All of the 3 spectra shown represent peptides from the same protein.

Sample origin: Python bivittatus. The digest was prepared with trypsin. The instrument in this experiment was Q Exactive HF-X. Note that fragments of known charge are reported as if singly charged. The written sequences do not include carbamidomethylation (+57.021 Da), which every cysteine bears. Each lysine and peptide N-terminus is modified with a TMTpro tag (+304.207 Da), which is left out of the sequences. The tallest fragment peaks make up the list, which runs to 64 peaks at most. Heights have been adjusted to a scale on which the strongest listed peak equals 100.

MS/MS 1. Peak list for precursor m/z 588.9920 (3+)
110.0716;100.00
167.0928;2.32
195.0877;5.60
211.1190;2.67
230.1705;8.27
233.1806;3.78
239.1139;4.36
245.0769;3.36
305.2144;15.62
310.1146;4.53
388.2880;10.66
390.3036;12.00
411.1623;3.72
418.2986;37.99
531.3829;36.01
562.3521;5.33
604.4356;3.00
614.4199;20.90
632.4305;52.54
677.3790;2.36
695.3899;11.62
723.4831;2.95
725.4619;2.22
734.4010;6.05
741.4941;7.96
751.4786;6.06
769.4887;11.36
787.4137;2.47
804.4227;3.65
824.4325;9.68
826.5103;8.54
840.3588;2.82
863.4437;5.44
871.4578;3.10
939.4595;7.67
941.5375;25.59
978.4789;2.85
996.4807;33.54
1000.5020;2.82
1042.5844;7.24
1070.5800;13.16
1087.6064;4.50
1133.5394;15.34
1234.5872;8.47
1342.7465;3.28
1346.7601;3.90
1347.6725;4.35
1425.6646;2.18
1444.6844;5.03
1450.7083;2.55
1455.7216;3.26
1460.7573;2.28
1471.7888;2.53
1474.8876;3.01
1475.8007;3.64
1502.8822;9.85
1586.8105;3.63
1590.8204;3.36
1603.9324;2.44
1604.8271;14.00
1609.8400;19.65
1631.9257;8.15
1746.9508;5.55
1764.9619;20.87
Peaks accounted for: 695.3899 y3 | 824.4325 y4 | 939.4595 y5 | 996.4807 y6 | 1133.5394 y7 | 1234.5872 y8 | 1347.6725 y9 | 418.2986 b1 | 531.3829 b2 | 632.4305 b3 | 769.4887 b4 | 826.5103 b5 | 941.5375 b6 | 1070.5800 b7 | 1502.8822 b8 | 1631.9257 b9 | 245.0769 y2-H2O | 677.3790 y3-H2O | 978.4789 y6-H2O | 614.4199 b3-H2O | 751.4786 b4-H2O | 390.3036 a1 | 604.4356 a3 | 741.4941 a4 | 1042.5844 a7 | 1474.8876 a8 | 1603.9324 a9 | 1764.9619 parent | 167.0928 internal-HG-CO | 195.0877 internal-HG | 211.1190 internal-TH-CO | 239.1139 internal-TH | 310.1146 internal-HGD | 411.1623 internal-THGD | 562.3521 internal-EK | 734.4010 internal-GDEK | 110.0716 Imm-H | 305.2144 intact tag
Best match: IITHGDEKED
How sure: near certain

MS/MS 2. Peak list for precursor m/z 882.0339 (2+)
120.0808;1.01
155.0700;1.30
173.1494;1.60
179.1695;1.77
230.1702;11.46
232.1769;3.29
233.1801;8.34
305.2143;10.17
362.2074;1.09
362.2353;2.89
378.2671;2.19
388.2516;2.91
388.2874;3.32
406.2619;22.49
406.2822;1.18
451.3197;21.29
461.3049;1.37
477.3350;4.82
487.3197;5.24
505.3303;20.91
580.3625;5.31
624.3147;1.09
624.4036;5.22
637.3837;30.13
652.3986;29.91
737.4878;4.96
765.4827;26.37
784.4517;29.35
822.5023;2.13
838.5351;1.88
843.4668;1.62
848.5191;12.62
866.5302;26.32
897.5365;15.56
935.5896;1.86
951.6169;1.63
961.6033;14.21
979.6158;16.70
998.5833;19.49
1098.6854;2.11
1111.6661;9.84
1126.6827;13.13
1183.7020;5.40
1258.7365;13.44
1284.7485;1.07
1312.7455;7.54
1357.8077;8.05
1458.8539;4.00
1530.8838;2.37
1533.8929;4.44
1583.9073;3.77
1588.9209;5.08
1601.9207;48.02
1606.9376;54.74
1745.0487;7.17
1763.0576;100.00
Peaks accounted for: 451.3197 y1 | 580.3625 y2 | 637.3837 y3 | 784.4517 y4 | 897.5365 y5 | 998.5833 y6 | 1111.6661 y7 | 1258.7365 y8 | 1357.8077 y9 | 406.2619 b1 | 505.3303 b2 | 652.3986 b3 | 765.4827 b4 | 866.5302 b5 | 979.6158 b6 | 1126.6827 b7 | 1183.7020 b8 | 1312.7455 b9 | 487.3197 b2-H2O | 848.5191 b5-H2O | 961.6033 b6-H2O | 378.2671 a1 | 477.3350 a2 | 624.4036 a3 | 737.4878 a4 | 838.5351 a5 | 951.6169 a6 | 1098.6854 a7 | 1284.7485 a9 | 1763.0576 parent | 362.2074 internal-FLT | 120.0808 Imm-F | 305.2143 intact tag
Best match: TVFLTLFGEK
How sure: near certain

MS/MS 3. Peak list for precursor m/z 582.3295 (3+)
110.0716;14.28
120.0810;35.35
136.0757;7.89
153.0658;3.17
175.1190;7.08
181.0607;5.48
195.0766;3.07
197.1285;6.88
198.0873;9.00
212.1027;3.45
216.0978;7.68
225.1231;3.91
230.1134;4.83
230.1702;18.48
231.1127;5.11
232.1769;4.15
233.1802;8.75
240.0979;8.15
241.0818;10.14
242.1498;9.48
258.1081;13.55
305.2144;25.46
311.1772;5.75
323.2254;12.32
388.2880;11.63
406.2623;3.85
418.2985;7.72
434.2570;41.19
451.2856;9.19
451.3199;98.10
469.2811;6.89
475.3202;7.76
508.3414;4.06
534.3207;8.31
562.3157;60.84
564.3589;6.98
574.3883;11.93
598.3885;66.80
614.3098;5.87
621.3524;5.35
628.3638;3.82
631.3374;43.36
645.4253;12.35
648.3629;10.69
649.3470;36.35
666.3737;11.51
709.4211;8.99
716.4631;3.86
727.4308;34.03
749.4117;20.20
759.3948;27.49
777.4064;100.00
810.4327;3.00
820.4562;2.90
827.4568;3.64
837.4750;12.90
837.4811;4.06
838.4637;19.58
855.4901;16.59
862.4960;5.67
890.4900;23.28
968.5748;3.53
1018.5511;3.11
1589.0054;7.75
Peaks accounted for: 451.3199 y1 | 598.3885 y2 | 727.4308 y3 | 855.4901 y4 | 968.5748 y5 | 434.2570 b1 | 562.3157 b2 | 649.3470 b3 | 777.4064 b4 | 890.4900 b5 | 1018.5511 b6 | 709.4211 y3-H2O | 837.4811 y4-H2O | 838.4637 y4-NH3 | 631.3374 b3-H2O | 759.3948 b4-H2O | 406.2623 a1 | 534.3207 a2 | 621.3524 a3 | 749.4117 a4 | 862.4960 a5 | 198.0873 internal-QS-H2O | 216.0978 internal-QS | 230.1134 internal-QE-CO | 240.0979 internal-QE-H2O | 242.1498 internal-QI | 258.1081 internal-QE | 120.0810 Imm-F | 305.2144 intact tag
Best match: EQSQIQEFK
How sure: near certain

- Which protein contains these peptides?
  Myosin regulatory light chain 2, atrial isoform (MYL7, A0A9F2N141).

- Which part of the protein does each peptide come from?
  EQSQIQEFK (29-37), TVFLTLFGEK (87-96), IITHGDEKED (165-174).

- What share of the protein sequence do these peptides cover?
  Of the 174 residues in the protein, the peptides cover 29, or 17%.